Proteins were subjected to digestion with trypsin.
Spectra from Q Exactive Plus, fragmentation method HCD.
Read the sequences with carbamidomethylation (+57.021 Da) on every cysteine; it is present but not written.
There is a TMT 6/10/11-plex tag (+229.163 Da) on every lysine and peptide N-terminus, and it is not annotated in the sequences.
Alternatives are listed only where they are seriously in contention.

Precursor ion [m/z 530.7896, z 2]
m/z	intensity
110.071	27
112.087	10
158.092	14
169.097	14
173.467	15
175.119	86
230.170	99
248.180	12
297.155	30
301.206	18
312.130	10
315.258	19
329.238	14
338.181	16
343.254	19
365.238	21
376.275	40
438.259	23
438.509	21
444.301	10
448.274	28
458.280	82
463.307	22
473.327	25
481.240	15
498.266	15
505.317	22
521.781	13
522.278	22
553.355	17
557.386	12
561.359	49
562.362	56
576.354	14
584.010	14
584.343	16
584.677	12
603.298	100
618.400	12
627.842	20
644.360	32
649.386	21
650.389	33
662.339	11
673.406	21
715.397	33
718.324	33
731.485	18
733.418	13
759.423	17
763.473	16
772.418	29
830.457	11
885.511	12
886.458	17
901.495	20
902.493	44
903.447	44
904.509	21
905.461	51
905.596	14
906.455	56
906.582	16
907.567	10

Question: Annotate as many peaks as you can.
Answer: 175.119 (y1+ +R), 603.298 (y5+), 718.324 (y6+ +D), 343.254 (b1+ +I), 458.280 (b2+ +D), 644.360 (b3+ +W), 715.397 (b4+ +A), 772.418 (b5+ +G), 886.458 (b6+ +N), 158.092 (y1-NH3+), 315.258 (a1+), 521.781 (parent-H2O++), 522.278 (parent-NH3++), 112.087 (Imm-R-NH3), 230.170 (tag ion)

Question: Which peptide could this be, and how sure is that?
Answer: IDWAGNR, secure